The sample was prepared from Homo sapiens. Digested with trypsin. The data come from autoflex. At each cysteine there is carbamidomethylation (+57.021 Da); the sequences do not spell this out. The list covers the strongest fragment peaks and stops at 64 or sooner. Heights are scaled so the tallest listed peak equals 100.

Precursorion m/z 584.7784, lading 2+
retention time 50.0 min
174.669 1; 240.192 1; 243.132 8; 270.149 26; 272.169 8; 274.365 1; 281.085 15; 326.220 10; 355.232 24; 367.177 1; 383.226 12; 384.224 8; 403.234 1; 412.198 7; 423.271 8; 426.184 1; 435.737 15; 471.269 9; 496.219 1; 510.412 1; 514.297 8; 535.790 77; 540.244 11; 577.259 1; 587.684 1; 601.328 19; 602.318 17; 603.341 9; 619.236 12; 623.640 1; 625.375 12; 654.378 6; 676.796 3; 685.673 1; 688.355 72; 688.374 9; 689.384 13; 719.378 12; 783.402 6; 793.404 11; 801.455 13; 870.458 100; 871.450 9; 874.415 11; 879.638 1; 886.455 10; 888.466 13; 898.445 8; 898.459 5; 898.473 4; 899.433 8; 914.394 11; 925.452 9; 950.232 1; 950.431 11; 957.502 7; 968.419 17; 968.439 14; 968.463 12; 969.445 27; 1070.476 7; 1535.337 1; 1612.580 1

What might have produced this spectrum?
SIS[Phospho]LSSLEPR - 98%

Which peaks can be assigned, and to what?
{"870.46": "y8-H3PO4", "535.79": "p-H3PO4^2", "688.36": "y6", "270.15": "b3-H3PO4", "601.33": "y5", "435.74": "y8-H3PO4^2", "968.44": "y8", "801.46": "y7", "383.23": "b4-H3PO4", "950.43": "y8-H2O", "514.30": "y4", "243.13": "int(LE)", "272.17": "y2"}

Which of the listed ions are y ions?
y2, y4, y5, y6, y7 and y8.

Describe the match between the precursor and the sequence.
The calculated m/z comes out at 584.7841, for an error of -9.8 ppm.